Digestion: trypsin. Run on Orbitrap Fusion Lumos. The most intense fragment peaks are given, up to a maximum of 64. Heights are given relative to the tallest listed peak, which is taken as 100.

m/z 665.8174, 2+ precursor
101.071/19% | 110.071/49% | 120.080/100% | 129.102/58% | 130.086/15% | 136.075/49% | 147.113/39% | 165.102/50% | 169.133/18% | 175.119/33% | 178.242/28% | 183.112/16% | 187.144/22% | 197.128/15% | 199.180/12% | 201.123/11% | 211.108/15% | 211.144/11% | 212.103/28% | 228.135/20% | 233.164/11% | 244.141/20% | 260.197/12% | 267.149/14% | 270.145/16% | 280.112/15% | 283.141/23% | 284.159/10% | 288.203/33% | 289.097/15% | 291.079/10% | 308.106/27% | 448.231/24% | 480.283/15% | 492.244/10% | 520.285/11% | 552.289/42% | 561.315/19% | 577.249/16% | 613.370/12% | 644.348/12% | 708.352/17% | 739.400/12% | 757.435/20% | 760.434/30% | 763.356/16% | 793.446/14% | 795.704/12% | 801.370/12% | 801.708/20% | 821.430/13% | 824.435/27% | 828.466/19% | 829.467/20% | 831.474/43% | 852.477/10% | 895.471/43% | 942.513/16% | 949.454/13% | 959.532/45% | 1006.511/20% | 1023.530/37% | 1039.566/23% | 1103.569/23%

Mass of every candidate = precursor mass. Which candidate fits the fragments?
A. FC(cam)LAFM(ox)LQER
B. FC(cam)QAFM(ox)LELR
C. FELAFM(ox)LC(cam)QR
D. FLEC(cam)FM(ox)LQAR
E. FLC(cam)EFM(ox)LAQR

FC(cam)QAFM(ox)LELR, labeled B. Matching b and y ions: 3 for A, 6 for B, 1 for C, 1 for D and 1 for E.

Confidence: 99%
Explained peaks: 120.080 immonium F, 959.532 y8-CH4SO, 831.474 y7-CH4SO, 895.471 y7, 1023.530 y8, 288.203 y2, 175.119 y1, 760.434 y6-CH4SO, 308.106 b2, 824.435 y6, 1006.511 y8-NH3, 101.071 immonium Q, 280.112 a2, 613.370 y5-CH4SO